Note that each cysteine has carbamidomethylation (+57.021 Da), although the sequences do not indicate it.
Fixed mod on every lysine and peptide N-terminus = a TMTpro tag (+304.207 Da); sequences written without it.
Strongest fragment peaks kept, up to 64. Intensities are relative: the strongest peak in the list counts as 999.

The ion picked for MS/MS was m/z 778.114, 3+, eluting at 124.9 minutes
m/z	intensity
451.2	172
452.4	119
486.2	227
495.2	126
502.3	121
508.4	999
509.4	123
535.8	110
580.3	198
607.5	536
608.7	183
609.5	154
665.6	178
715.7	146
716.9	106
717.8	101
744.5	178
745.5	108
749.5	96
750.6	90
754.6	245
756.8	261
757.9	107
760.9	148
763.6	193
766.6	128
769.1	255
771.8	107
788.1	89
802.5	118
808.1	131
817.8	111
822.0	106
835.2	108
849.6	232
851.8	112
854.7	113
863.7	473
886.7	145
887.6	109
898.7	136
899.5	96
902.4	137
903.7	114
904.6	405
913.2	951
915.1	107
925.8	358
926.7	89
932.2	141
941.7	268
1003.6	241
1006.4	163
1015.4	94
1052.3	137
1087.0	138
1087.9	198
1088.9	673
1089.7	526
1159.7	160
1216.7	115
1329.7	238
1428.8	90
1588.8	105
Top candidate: LQGEGLSVAGIVCHVGK (99%)
Chemical formula: C90[13C]14H176N24[15N]4O29S | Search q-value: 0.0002 | From protein: Dehydrogenase/reductase SDR family member 2, mitochondrial (DHRS2, Q13268) | Protein positions: 80-96 | Precursor neutral mass: 2331.320 Da | Order not fixed by the main ion series: L1-L6, S7-V8
Identified fragments: y2 508.4, b15 2+ 913.2, b8 1088.9, y3 607.5, b8 13C 1089.7, b14 2+ 863.7, y5 904.6, b16 2+ 941.7, y6 1003.6, y3 13C 608.7, b11 2+ 665.6, y4 744.5, b9 1159.7, b6 902.4, y2 13C 509.4, b10 1216.7, b14-H2O 2+ 854.7, y4 13C 745.5, b13 1588.8

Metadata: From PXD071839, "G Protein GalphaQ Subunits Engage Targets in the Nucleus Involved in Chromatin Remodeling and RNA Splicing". Sample origin: Homo sapiens. Recorded for this sample: strain: HEK293A; material: cells; extract: streptavidin pulldown of biotinylated proteins; multiplexed conditions: Galphaq(Q209L)-TurboID, Galphaq(wild type)-TurboID, TurboID-CaaX control. Cleavage enzyme: trypsin. Instrument and fragmentation method: Orbitrap Fusion, CID. Fragment masses are of low resolution, good to about 0.5 m/z.